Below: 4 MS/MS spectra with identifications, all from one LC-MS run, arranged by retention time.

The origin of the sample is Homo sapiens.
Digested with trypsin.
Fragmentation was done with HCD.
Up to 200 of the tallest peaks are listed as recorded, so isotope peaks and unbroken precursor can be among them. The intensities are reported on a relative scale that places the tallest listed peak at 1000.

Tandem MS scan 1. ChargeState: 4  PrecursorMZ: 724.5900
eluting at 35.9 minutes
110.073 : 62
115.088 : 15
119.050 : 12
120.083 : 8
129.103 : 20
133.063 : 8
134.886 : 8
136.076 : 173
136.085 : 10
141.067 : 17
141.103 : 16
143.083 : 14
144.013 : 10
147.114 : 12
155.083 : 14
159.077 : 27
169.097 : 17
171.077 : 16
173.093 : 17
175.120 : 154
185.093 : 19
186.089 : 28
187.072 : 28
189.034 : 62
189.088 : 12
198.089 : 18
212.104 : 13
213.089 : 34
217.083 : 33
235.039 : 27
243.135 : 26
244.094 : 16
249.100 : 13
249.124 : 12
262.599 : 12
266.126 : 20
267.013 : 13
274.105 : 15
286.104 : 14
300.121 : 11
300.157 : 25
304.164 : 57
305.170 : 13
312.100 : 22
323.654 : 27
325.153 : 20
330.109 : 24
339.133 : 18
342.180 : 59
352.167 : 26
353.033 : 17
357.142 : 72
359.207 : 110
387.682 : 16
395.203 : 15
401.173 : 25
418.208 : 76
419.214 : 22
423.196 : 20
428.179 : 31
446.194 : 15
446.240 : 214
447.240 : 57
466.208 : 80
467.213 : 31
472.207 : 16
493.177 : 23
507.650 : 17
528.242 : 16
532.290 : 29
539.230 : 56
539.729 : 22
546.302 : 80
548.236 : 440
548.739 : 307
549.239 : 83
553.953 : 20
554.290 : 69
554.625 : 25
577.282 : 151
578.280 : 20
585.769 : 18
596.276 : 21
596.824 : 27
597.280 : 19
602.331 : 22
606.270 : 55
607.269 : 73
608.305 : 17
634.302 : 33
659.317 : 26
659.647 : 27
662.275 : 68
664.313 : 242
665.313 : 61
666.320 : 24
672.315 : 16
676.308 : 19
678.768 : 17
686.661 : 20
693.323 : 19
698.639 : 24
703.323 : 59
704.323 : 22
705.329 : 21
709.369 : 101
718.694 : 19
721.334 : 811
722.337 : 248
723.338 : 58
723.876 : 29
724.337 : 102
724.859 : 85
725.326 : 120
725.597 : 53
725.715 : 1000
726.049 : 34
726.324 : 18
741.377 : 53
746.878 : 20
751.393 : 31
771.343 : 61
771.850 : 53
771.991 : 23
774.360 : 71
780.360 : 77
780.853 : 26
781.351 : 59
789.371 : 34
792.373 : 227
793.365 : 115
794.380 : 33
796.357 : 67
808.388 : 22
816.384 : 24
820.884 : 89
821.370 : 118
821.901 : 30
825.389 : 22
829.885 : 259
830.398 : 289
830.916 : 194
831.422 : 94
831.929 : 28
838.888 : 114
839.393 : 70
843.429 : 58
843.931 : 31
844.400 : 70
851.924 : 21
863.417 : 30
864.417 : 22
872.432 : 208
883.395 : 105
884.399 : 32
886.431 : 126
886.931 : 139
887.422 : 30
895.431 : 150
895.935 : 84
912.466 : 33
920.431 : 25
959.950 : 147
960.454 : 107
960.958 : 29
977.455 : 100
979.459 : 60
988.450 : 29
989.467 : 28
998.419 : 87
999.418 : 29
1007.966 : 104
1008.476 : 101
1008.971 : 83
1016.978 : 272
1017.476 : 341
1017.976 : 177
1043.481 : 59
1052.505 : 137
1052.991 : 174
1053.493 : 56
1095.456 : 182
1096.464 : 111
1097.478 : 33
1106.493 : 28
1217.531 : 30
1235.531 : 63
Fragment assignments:
mz,ion
175.120,y(1)
359.207,y(3)
446.240,y(4)
577.282,y(5)
664.313,y(6)
721.334,y(7)
792.373,y(8)
863.417,y(9)
920.431,y(10)
977.455,y(11)
1106.493,y(12)
830.916,y(18)^2
217.083,b(2)
446.194,b(5)
1235.531,b(13)
789.371,b(17)^2
838.888,b(18)^2
895.431,b(19)^2
959.950,b(20)^2
988.450,b(21)^2
659.317,b(21)^3
1016.978,b(22)^2
1052.505,b(23)^2
342.180,y(3)-NH3
323.654,y(6)-H2O^2
703.323,y(7)-H2O
352.167,y(7)-H2O^2
774.360,y(8)-H2O
387.682,y(8)-H2O^2
423.196,y(9)-H2O^2
821.901,y(18)-H2O^2
286.104,b(3)-H2O
357.142,b(4)-H2O
428.179,b(5)-H2O
771.343,b(9)-H2O
1217.531,b(13)-H2O
780.360,b(17)-H2O^2
829.885,b(18)-H2O^2
886.431,b(19)-H2O^2
979.459,b(21)-H2O^2
1007.966,b(22)-H2O^2
1043.481,b(23)-H2O^2
189.088,a(2)
115.088,internal AA-CO
141.067,internal SA-H2O
143.083,internal AA
155.083,internal PG
159.077,internal SA
173.093,internal AT
185.093,internal SP
186.089,internal GGA
187.072,internal EG
243.135,internal LE
244.094,internal EGG
300.157,internal LEG
110.073,imm. H
447.240,y(4) M+1
578.280,y(5) M+1
659.647,b(21)^3 M+1
665.313,y(6) M+1
666.320,y(6) M+2
704.323,y(7)-H2O M+1
722.337,y(7) M+1
723.338,y(7) M+2
831.422,y(18)^2 M+1
831.929,y(18)^2 M+2
839.393,b(18)^2 M+1
864.417,y(9) M+1
886.931,b(19)-H2O^2 M+1
895.935,b(19)^2 M+1
960.454,b(20)^2 M+1
960.958,b(20)^2 M+2
1008.476,b(22)-H2O^2 M+1
1008.971,b(22)-H2O^2 M+2
1017.476,b(22)^2 M+1
1017.976,b(22)^2 M+2
Peptide: ESSAAQAGSHATHPGTSVLEGGAAGSMSPSR
Probability correct: 0.90
Mods: none
Formula: C116H187N39O46S
Backbone bonds with an ion: 16 of 30

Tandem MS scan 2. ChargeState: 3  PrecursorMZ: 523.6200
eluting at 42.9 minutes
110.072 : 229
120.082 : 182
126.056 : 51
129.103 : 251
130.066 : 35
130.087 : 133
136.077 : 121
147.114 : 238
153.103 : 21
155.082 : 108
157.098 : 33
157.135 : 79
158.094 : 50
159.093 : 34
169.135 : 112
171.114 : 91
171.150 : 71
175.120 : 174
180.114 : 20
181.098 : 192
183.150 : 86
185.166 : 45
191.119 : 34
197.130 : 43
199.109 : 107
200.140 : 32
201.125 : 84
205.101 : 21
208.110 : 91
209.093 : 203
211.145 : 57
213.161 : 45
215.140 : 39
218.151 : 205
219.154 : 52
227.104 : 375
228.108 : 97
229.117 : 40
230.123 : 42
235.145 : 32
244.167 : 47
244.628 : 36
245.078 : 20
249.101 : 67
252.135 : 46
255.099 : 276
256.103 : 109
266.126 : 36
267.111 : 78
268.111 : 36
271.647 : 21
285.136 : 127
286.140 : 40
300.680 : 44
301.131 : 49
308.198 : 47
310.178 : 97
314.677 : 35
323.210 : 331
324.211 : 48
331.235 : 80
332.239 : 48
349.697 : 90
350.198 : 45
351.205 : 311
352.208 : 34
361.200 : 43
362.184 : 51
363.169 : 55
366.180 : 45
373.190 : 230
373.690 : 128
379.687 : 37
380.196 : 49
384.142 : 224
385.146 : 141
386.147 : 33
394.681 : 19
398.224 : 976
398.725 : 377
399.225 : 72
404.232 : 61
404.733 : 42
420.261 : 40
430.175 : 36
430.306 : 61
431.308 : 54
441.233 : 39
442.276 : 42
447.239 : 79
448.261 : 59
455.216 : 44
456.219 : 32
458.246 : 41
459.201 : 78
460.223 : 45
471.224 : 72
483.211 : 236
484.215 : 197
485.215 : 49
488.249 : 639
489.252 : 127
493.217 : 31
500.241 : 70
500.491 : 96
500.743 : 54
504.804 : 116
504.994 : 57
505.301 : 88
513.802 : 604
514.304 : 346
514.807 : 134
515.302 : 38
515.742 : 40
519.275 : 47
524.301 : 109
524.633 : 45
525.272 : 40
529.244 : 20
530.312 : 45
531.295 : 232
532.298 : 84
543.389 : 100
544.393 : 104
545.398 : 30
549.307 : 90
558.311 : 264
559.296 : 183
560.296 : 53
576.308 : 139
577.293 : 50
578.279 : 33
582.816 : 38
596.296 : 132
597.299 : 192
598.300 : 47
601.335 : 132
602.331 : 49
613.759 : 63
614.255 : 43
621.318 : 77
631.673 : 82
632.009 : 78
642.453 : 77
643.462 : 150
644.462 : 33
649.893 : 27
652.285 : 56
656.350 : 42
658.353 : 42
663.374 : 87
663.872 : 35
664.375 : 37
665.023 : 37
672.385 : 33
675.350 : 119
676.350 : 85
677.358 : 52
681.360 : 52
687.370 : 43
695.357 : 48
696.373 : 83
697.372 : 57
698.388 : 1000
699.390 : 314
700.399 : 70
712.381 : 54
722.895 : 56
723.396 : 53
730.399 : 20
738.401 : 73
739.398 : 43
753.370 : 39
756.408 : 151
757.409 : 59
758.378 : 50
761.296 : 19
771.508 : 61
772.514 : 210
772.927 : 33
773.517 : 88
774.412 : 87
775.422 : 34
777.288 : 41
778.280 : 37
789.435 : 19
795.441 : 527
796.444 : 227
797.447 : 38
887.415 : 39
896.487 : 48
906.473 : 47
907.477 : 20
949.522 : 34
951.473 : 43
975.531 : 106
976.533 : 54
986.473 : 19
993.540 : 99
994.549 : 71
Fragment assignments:
mz,ion
175.120,y(1)
488.249,y(4)
244.628,y(4)^2
601.335,y(5)
698.388,y(6)
349.697,y(6)^2
795.441,y(7)
398.224,y(7)^2
896.487,y(8)
993.540,y(9)
380.196,b(4)
774.412,b(8)
158.094,y(1)-NH3
471.224,y(4)-NH3
681.360,y(6)-NH3
975.531,y(9)-H2O
663.374,y(13)-H2O^2
712.381,y(14)-NH3^2
208.110,b(2)-H2O
209.093,b(2)-NH3
362.184,b(4)-H2O
363.169,b(4)-NH3
460.223,b(5)-NH3
558.311,b(6)-H2O
559.296,b(6)-NH3
656.350,b(7)-NH3
756.408,b(8)-H2O
252.135,internal PPG
308.198,internal PPL
351.205,internal PGPV
448.261,internal PPGPV
549.307,internal PGPVPT
350.198,y(6)^2 M+1
352.208,internal PGPV M+1
398.725,y(7)^2 M+1
399.225,y(7)^2 M+2
489.252,y(4) M+1
560.296,b(6)-NH3 M+1
663.872,y(13)-H2O^2 M+1
664.375,y(13)-H2O^2 M+2
699.390,y(6) M+1
700.399,y(6) M+2
757.409,b(8)-H2O M+1
775.422,b(8) M+1
796.444,y(7) M+1
797.447,y(7) M+2
976.533,y(9)-H2O M+1
994.549,y(9) M+1
Peptide: QPPGPVPTPPLPSER
Probability correct: 0.99
Mods: none
Formula: C71H113N19O21
Backbone bonds with an ion: 8 of 14

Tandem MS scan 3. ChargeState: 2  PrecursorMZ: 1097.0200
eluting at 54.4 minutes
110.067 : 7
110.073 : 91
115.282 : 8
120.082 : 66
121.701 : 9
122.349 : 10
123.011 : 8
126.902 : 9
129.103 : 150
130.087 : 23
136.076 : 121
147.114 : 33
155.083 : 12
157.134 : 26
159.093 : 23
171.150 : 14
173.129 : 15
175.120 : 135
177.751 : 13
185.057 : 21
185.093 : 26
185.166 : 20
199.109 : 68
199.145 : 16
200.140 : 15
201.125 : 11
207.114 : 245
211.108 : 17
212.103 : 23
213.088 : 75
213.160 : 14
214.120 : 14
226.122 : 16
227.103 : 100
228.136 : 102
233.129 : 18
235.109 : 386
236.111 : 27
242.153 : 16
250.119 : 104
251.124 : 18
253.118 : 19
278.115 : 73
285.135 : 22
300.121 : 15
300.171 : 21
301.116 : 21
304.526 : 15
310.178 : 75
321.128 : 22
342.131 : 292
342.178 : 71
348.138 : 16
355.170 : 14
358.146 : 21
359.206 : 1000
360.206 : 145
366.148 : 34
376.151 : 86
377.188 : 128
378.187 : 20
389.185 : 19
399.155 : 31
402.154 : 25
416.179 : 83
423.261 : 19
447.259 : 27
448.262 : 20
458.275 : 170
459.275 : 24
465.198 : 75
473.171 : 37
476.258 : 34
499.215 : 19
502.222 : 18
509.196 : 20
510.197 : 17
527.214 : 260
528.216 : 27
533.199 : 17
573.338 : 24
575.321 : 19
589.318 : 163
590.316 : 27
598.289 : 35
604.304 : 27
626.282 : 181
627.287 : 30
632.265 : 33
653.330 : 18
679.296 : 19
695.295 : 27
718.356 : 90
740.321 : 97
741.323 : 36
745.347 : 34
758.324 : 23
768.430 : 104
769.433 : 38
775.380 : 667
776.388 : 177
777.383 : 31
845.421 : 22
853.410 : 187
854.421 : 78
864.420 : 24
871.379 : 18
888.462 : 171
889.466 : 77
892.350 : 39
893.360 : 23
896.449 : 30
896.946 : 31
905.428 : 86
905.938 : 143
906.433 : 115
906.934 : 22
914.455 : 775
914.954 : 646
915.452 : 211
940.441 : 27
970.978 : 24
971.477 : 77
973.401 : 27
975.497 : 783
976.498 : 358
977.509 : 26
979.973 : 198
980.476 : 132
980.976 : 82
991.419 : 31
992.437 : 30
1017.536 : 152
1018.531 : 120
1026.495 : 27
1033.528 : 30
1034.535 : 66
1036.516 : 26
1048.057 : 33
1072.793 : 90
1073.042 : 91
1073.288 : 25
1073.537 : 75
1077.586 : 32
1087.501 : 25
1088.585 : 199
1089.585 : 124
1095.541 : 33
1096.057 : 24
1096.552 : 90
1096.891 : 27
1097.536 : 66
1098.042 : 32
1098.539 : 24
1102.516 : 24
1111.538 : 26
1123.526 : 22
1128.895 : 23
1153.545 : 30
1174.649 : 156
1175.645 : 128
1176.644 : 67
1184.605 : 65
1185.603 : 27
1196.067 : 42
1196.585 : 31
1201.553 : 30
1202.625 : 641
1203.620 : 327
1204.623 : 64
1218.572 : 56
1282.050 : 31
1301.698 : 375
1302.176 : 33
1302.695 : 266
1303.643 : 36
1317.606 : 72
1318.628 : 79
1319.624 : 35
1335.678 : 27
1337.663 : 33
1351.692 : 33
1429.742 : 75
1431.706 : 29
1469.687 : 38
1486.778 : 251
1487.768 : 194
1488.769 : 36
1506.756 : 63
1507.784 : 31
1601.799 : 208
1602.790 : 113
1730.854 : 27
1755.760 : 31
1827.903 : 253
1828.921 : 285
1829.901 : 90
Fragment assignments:
mz,ion
175.120,y(1)
359.206,y(3)
458.275,y(4)
589.318,y(5)
718.356,y(6)
775.380,y(7)
888.462,y(8)
975.497,y(9)
1088.585,y(10)
1202.625,y(11)
1301.698,y(12)
1429.742,y(13)
1486.778,y(14)
1601.799,y(15)
1730.854,y(16)
1827.903,y(17)
914.455,y(17)^2
979.973,y(18)^2
235.109,b(2)
366.148,b(3)
892.350,b(8)
991.419,b(9)
342.178,y(3)-NH3
1184.605,y(11)-H2O
905.938,y(17)-NH3^2
970.978,y(18)-H2O^2
348.138,b(3)-H2O
973.401,b(9)-H2O
207.114,a(2)
173.129,internal IS-CO
185.093,internal PS
199.109,internal PE-CO
200.140,internal QV-CO
201.125,internal IS
214.120,internal VN
227.103,internal PE
228.136,internal QV
301.116,internal DGQ
342.131,internal PED
358.146,internal MPE
399.155,internal PEDG
473.171,internal MPED
527.214,internal PEDGQ
626.282,internal PEDGQV
120.082,imm. F
236.111,b(2) M+1
360.206,y(3) M+1
459.275,y(4) M+1
528.216,internal PEDGQ M+1
627.287,internal PEDGQV M+1
776.388,y(7) M+1
889.466,y(8) M+1
893.360,b(8) M+1
906.433,y(17)-NH3^2 M+1
906.934,y(17)-NH3^2 M+2
914.954,y(17)^2 M+1
915.452,y(17)^2 M+2
976.498,y(9) M+1
977.509,y(9) M+2
980.476,y(18)^2 M+1
980.976,y(18)^2 M+2
1089.585,y(10) M+1
1185.603,y(11)-H2O M+1
1203.620,y(11) M+1
1204.623,y(11) M+2
1302.695,y(12) M+1
1602.790,y(15) M+1
1828.921,y(17) M+1
Peptide: SFMPEDGQVNISIGEMVPSR
Probability correct: 0.99
Mods: none
Formula: C93H149N25O32S2
Backbone bonds with an ion: 17 of 19

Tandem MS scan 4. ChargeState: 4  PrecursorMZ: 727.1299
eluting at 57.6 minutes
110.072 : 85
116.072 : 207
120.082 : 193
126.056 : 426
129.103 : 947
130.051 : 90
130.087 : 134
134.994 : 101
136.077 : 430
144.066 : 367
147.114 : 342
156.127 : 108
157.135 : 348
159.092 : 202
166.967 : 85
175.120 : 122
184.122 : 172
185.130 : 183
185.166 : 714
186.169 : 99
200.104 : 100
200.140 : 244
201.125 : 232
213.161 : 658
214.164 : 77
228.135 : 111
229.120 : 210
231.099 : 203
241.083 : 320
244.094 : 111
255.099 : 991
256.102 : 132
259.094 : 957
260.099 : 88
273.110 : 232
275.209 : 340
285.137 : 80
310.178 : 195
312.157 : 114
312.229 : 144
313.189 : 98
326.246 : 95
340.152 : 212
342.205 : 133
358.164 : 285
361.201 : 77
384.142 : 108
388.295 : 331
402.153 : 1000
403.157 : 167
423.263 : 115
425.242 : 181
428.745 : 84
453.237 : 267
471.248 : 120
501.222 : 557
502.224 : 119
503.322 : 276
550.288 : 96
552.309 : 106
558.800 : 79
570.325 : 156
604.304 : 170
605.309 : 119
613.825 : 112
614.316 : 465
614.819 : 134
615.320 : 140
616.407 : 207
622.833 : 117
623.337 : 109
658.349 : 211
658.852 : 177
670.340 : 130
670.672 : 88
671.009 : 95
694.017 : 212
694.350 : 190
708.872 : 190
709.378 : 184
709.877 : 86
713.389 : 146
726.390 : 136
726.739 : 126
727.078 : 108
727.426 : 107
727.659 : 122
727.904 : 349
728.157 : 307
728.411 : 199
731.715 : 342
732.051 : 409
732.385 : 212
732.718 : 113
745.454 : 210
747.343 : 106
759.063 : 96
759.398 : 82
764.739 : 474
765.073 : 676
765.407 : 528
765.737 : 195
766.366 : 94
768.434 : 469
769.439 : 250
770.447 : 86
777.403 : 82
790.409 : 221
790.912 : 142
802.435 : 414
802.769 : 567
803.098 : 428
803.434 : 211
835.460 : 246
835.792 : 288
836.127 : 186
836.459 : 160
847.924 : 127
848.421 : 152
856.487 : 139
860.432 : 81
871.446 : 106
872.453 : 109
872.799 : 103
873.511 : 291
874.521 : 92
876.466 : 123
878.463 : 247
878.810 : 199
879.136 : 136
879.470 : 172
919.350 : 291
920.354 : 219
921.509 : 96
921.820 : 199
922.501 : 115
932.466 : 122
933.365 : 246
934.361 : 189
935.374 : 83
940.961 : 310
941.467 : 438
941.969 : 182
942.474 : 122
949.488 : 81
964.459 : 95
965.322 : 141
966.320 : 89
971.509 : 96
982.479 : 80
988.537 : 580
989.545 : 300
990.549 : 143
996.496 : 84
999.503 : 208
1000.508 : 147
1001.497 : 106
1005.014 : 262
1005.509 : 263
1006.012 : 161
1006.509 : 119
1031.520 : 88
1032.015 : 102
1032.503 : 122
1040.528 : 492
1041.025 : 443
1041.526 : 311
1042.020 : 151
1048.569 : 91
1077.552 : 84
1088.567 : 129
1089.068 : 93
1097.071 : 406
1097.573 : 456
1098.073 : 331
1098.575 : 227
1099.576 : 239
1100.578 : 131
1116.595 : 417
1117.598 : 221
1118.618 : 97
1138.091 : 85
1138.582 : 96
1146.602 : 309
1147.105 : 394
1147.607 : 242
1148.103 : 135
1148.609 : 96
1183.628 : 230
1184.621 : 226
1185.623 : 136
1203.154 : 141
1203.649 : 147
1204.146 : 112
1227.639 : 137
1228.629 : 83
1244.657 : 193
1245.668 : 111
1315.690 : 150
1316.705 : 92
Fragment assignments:
mz,ion
147.114,y(1)
275.209,y(2)
388.295,y(3)
503.322,y(4)
616.407,y(5)
745.454,y(6)
873.511,y(7)
988.537,y(8)
1116.595,y(9)
558.800,y(9)^2
1244.657,y(10)
622.833,y(10)^2
1315.690,y(11)
658.349,y(11)^2
708.872,y(12)^2
790.409,y(13)^2
847.924,y(14)^2
940.961,y(15)^2
1005.014,y(16)^2
670.340,y(16)^3
1040.528,y(17)^2
694.017,y(17)^3
1097.071,y(18)^2
731.715,y(18)^3
1146.602,y(19)^2
764.739,y(19)^3
1203.154,y(20)^2
802.435,y(20)^3
835.460,y(21)^3
144.066,b(1)
273.110,b(2)
402.153,b(3)
501.222,b(4)
129.103,y(1)-H2O
130.087,y(1)-NH3
856.487,y(7)-NH3
428.745,y(7)-NH3^2
971.509,y(8)-NH3
1099.576,y(9)-NH3
550.288,y(9)-NH3^2
1227.639,y(10)-NH3
613.825,y(10)-H2O^2
614.316,y(10)-NH3^2
996.496,y(16)-NH3^2
1031.520,y(17)-H2O^2
1138.091,y(19)-NH3^2
255.099,b(2)-H2O
384.142,b(3)-H2O
116.072,a(1)
157.135,internal IA-CO
185.130,internal IA
185.166,internal VI-CO
200.104,internal AQ
200.140,internal AK
201.125,internal EV-CO
213.161,internal VI
229.120,internal EV
231.099,internal EE-CO
241.083,internal EE-H2O
244.094,internal QD
259.094,internal EE
312.229,internal VIV
326.246,internal IVI
340.152,internal EEV-H2O
342.205,internal EVI
358.164,internal EEV
471.248,internal EEVI
136.077,imm. Y
159.092,imm. W
186.169,internal VI-CO M+1
214.164,internal VI M+1
256.102,b(2)-H2O M+1
260.099,internal EE M+1
403.157,b(3) M+1
502.224,b(4) M+1
614.819,y(10)-NH3^2 M+1
615.320,y(10)-NH3^2 M+2
623.337,y(10)^2 M+1
658.852,y(11)^2 M+1
670.672,y(16)^3 M+1
671.009,y(16)^3 M+2
694.350,y(17)^3 M+1
709.378,y(12)^2 M+1
709.877,y(12)^2 M+2
732.051,y(18)^3 M+1
732.385,y(18)^3 M+2
732.718,y(18)^3 M+3
765.073,y(19)^3 M+1
765.407,y(19)^3 M+2
765.737,y(19)^3 M+3
790.912,y(13)^2 M+1
802.769,y(20)^3 M+1
803.098,y(20)^3 M+2
803.434,y(20)^3 M+3
835.792,y(21)^3 M+1
836.127,y(21)^3 M+2
836.459,y(21)^3 M+3
848.421,y(14)^2 M+1
874.521,y(7) M+1
941.467,y(15)^2 M+1
941.969,y(15)^2 M+2
942.474,y(15)^2 M+3
989.545,y(8) M+1
990.549,y(8) M+2
1005.509,y(16)^2 M+1
1006.012,y(16)^2 M+2
1006.509,y(16)^2 M+3
1032.015,y(17)-H2O^2 M+1
1041.025,y(17)^2 M+1
1041.526,y(17)^2 M+2
1042.020,y(17)^2 M+3
1097.573,y(18)^2 M+1
1098.073,y(18)^2 M+2
1098.575,y(18)^2 M+3
1100.578,y(9)-NH3 M+1
1117.598,y(9) M+1
1147.105,y(19)^2 M+1
1147.607,y(19)^2 M+2
1148.103,y(19)^2 M+3
1203.649,y(20)^2 M+1
1204.146,y(20)^2 M+2
1245.668,y(10) M+1
1316.705,y(11) M+1
Peptide: [Acetyl]-TEEVIVIAKWDYTAQQDQELDIKK
Probability correct: 0.99
Mods: acetylation on the N-terminus
Formula: C130H205N31O44
Backbone bonds with an ion: 23 of 23